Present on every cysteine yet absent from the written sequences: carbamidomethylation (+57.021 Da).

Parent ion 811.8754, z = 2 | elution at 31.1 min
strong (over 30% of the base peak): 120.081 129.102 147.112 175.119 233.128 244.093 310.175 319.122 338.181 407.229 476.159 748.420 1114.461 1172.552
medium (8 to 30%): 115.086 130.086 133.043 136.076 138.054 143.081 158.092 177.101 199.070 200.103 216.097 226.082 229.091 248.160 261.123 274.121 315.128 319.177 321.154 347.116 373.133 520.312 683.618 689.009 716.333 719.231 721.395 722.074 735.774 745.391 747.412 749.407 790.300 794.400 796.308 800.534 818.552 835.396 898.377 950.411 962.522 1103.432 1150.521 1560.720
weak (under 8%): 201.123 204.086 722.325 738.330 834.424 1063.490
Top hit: NEEQCKAENIPYK - almost certain, 99%
Formula: C68H107N19O25S
Calculated monoisotopic mass: 1621.7406 Da
Mass error: -2.7 ppm
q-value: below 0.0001
Protein match: Dihydrolipoyl dehydrogenase (G4VCN8)
Taxon: Schistosoma mansoni
Neutral mass: 1621.736 Da
Order not fixed by the main ion series: N1-E2, Q4-C5, A7-N9
Marked peaks:
y1: 147.112
y2: 310.175
y3: 407.229
y4: 520.312
y7: 834.424
y8: 962.522
b2: 244.093
b3: 373.133
b9: 1103.432
y1-H2O: 129.102
y1-NH3: 130.086
y6-H2O: 745.391
b2-H2O: 226.082
a2: 216.097
int AEN: 315.128
immonium C(cam): 133.043
immonium Y: 136.076

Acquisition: Taxonomy: Schistosoma mansoni. Experimental condition: material: male head; time: adult, 45 days after mouse infection; sex: male. Cleaved with trypsin.